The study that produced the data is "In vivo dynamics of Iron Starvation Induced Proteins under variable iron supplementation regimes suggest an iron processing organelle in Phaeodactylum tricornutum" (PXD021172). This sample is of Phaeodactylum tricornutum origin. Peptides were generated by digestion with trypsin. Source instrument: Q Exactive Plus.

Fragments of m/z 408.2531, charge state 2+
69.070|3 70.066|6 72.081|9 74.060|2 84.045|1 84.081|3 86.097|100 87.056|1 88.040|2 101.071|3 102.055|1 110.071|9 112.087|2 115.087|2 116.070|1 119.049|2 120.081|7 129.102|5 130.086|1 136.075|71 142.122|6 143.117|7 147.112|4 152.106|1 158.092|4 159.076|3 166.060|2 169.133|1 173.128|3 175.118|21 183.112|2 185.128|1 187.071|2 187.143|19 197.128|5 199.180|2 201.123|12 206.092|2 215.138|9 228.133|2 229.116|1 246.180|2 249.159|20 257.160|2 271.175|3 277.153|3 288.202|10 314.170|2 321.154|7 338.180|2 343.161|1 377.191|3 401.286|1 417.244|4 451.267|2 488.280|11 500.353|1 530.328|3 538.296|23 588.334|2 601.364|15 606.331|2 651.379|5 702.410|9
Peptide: ITIAEIR
Confidence: 0.99
Could also be: n/a
Modifications: none
Formula: C36H66N10O11
Theoretical neutral mass: 814.4913 Da
Error: +0.5 ppm
Matched intensity: 46%
Bond coverage: 6 of 6
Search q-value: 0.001
Source protein: non-specific serine/threonine protein kinase (PTTT1_LOCUS4281, A0A8J9SNC0)
Species: Phaeodactylum tricornutum
Peaks accounted for: y(1) (175.118) | y(2) (288.202) | y(3) (417.244) | y(4) (488.280) | y(5) (601.364) | y(6) (702.410) | b(2) (215.138) | y(1)-NH3 (158.092) | y(2)-NH3 (271.175) | b(2)-H2O (197.128) | a(2) (187.143) | internal IA (185.128) | internal IAE (314.170) | immonium T (74.060) | immonium E-H2O (84.045) | immonium L/I (86.097) | immonium E (102.055) | immonium R-NH3 (112.087)